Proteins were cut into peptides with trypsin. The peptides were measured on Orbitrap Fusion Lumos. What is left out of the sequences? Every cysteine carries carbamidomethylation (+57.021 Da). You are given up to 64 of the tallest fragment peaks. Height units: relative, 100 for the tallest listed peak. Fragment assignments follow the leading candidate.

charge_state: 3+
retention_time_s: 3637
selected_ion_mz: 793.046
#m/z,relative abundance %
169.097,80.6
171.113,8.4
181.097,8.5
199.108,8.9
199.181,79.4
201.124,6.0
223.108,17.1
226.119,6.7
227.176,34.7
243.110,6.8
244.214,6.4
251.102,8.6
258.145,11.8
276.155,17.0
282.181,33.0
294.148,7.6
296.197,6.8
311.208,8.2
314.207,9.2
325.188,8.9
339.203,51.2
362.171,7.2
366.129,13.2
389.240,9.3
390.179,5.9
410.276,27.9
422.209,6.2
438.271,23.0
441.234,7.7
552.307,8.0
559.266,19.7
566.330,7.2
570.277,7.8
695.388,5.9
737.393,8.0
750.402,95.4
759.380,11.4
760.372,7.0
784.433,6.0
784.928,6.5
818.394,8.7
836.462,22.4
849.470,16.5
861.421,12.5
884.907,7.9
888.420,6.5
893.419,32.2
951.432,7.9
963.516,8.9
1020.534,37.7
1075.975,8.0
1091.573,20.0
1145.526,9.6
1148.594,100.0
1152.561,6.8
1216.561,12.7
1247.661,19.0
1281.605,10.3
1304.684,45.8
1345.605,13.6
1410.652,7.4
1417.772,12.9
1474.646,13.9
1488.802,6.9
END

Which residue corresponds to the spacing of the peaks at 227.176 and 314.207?
The separation is 87.031, consistent with serine (S) at residue mass 87.032.

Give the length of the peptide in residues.
It contains 20 residues.

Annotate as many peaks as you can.
a2 199.181, b2 227.176, y2 294.148, b3-H2O 296.197, b3 314.207, int(SYD) 366.129, y3 422.209, int(PTLE) 441.234, y4 559.266, int(PTLEE) 570.277, y6-CH4SO 695.388, y6 759.380, y15-CH4SO²⁺ 861.421, y15-NH3²⁺ 884.907, y7 888.420, y15²⁺ 893.419, y18²⁺ 1075.975, y9 1145.526, y10-CH4SO 1152.561, y10 1216.561, y11-CH4SO 1281.605, y11 1345.605, y12-CH4SO 1410.652, y12 1474.646

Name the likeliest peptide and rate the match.
ILSYDPTLEEAEQESIHQM(ox)K
How sure: 0.99

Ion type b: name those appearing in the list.
b2 and b3.

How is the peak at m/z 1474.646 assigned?
m/z 1474.646 corresponds to y12, i.e. the last 12 residues (EEAEQESIHQMK), charge 1+.

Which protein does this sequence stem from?
J domain-containing protein (EHI_188910, C4M2V8), residues 1458 to 1477 (other genes whose proteins hold it: 2).